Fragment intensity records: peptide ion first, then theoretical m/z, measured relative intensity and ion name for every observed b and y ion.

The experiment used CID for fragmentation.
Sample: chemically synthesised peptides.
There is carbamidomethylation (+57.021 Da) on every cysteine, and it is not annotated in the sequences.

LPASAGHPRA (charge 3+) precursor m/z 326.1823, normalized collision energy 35
172.108 (1) "y3^2+"
211.144 (6) "b2"
240.638 (1) "y4^2+"
246.156 (13) "y2"
269.148 (1) "y5^2+"
282.181 (2) "b3"
304.667 (1) "y6^2+"
317.669 (8) "b7^2+"
343.209 (8) "y3"
348.183 (3) "y7^2+"
366.195 (1) "b8^2+"
369.213 (1) "b4"
383.701 (42) "y8^2+"
432.228 (100) "y9^2+"
440.250 (1) "b5"
480.268 (1) "y4"
497.272 (1) "b6"
537.289 (1) "y5"
608.326 (1) "y6"
634.331 (1) "b7"
695.358 (1) "y7"

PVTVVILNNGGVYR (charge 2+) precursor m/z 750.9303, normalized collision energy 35
298.176 (13) "b3"
338.182 (21) "y2"
390.193 (1) "y7^2+"
397.245 (21) "b4"
437.251 (7) "y3"
494.272 (11) "y4"
496.313 (41) "b5"
503.277 (1) "y9^2+"
551.294 (24) "y5"
552.812 (5) "y10^2+"
602.346 (67) "y11^2+"
609.397 (48) "b6"
652.870 (3) "y12^2+"
665.337 (28) "y6"
702.404 (1) "y13^2+"
722.481 (43) "b7"
779.379 (100) "y7"
836.524 (10) "b8"
892.464 (82) "y8"
950.567 (10) "b9"
1005.548 (85) "y9"
1007.588 (7) "b10"
1064.610 (5) "b11"
1104.616 (46) "y10"
1163.678 (18) "b12"
1203.684 (10) "y11"
1304.732 (18) "y12"
1326.742 (15) "b13"
1403.801 (1) "y13"

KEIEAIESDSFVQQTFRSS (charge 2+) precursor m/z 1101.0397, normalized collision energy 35
349.183 (2) "y3"
371.229 (6) "b3"
496.251 (8) "y4"
500.271 (10) "b4"
508.251 (3) "b9^2+"
550.280 (3) "y9^2+"
551.767 (4) "b10^2+"
571.309 (11) "b5"
597.299 (23) "y5"
625.301 (10) "b11^2+"
651.310 (3) "y11^2+"
684.393 (21) "b6"
725.358 (30) "y6"
759.347 (3) "y13^2+"
813.435 (19) "b7"
851.408 (22) "y15^2+"
853.416 (54) "y7"
853.418 (54) "b15^2+"
900.467 (14) "b8"
952.485 (33) "y8"
972.471 (11) "y17^2+"
1005.002 (22) "b17^2+"
1015.494 (49) "b9"
1048.518 (100) "b18^2+"
1186.585 (74) "y10"
1249.595 (13) "b11"
1301.612 (25) "y11"
1348.663 (24) "b12"
1388.644 (57) "y12"
1476.722 (19) "b13"
1517.687 (65) "y13"
1604.780 (11) "b14"
1630.771 (25) "y14"
1701.808 (24) "y15"
1705.828 (4) "b15"
1830.850 (9) "y16"
1852.896 (4) "b16"
1943.935 (7) "y17"

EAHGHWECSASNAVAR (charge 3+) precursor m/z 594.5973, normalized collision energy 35
173.116 (1) "y3^2+"
175.119 (1) "y1"
201.087 (1) "b2"
246.156 (4) "y2"
265.656 (1) "y5^2+"
266.617 (1) "b5^2+"
309.172 (1) "y6^2+"
338.146 (1) "b3"
345.224 (10) "y3"
359.656 (2) "b6^2+"
388.206 (1) "y8^2+"
395.167 (1) "b4"
416.262 (9) "y4"
424.178 (7) "b7^2+"
468.222 (7) "y9^2+"
504.193 (10) "b8^2+"
530.305 (23) "y5"
532.226 (5) "b5"
532.743 (5) "y10^2+"
547.709 (7) "b9^2+"
583.228 (100) "b10^2+"
617.337 (44) "y6"
625.783 (5) "y11^2+"
626.744 (6) "b11^2+"
683.765 (3) "b12^2+"
688.374 (13) "y7"
694.312 (1) "y12^2+"
718.306 (2) "b6"
719.284 (7) "b13^2+"
722.823 (10) "y13^2+"
768.818 (3) "b14^2+"
775.406 (14) "y8"
791.352 (3) "y14^2+"
804.336 (2) "b15^2+"
826.871 (1) "y15^2+"
847.348 (3) "b7"
935.436 (11) "y9"
1007.379 (1) "b8"
1064.479 (1) "y10"
1094.411 (1) "b9"
1165.448 (1) "b10"
1250.558 (1) "y11"
1252.480 (1) "b11"

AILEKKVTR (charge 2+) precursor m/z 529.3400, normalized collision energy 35
175.119 (9) "y1"
185.128 (11) "b2"
252.169 (1) "y4^2+"
276.167 (7) "y2"
298.213 (9) "b3"
316.216 (12) "y5^2+"
342.226 (1) "b6^2+"
375.235 (22) "y3"
380.737 (5) "y6^2+"
427.255 (9) "b4"
437.279 (100) "y7^2+"
442.284 (2) "b8^2+"
493.821 (15) "y8^2+"
503.330 (53) "y4"
555.350 (3) "b5"
631.425 (41) "y5"
683.445 (5) "b6"
760.468 (32) "y6"
782.513 (4) "b7"
873.552 (29) "y7"
883.561 (6) "b8"
986.636 (1) "y8"